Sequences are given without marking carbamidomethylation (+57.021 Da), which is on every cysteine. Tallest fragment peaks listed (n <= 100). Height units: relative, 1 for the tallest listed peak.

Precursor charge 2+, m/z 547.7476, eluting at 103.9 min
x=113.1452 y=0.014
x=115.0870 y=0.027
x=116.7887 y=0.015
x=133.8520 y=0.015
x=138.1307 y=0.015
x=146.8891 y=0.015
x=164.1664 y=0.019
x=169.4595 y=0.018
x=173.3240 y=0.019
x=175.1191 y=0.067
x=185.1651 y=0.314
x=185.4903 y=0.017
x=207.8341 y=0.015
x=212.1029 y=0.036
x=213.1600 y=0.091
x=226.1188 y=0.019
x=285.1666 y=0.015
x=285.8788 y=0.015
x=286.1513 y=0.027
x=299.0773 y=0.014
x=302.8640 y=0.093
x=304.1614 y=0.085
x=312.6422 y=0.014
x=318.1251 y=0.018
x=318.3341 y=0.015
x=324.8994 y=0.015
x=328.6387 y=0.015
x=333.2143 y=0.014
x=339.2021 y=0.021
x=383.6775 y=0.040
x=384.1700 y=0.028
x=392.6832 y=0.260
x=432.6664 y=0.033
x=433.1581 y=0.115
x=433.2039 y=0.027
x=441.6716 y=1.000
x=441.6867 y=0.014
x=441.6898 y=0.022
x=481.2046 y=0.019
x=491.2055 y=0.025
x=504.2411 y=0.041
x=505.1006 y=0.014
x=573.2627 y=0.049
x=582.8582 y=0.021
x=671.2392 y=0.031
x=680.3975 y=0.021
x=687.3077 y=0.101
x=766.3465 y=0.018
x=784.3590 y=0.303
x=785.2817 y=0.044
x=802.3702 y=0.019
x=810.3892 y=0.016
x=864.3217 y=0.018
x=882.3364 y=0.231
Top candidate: IVPNS[+79.9663]AEER
Confidence: 0.99
Modifications: phosphorylation on S5
Theoretical neutral mass: 1093.4805 Da
Error: +0.1 ppm
Share of listed intensity explained: 81%
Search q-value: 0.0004
Protein match: Alpha-S1-casein (CSN1S1, P02662)
Observed mass: 1093.481 Da
Peptide ends: one end was not made by the enzyme
Matched peaks: [(175.1191, "y1+"), (185.1651, "a2+"), (212.1029, "internal PN"), (213.1600, "b2+"), (286.1513, "y2-H2O+"), (304.1614, "y2+"), (392.6832, "y7-H3PO4++"), (432.6664, "y7-H2O++"), (433.1581, "y7-NH3++"), (433.2039, "y3+"), (441.6716, "y7++"), (491.2055, "y8++"), (504.2411, "y4+"), (573.2627, "y5-H3PO4+"), (671.2392, "y5+"), (687.3077, "y6-H3PO4+"), (784.3590, "y7-H3PO4+"), (785.2817, "y6+"), (864.3217, "y7-H2O+"), (882.3364, "y7+")]

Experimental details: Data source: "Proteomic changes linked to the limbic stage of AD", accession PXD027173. The sample was taken from Homo sapiens. Experimental condition: material: brain tissue, entorhinal cortex; clinical group: Alzheimer's disease (Braak stage III-IV); extract: Fe(III)-IMAC phosphopeptide enrichment. For digestion, trypsin was used. The peptide ions were fragmented by HCD; the mass spectrometer was Q Exactive HF.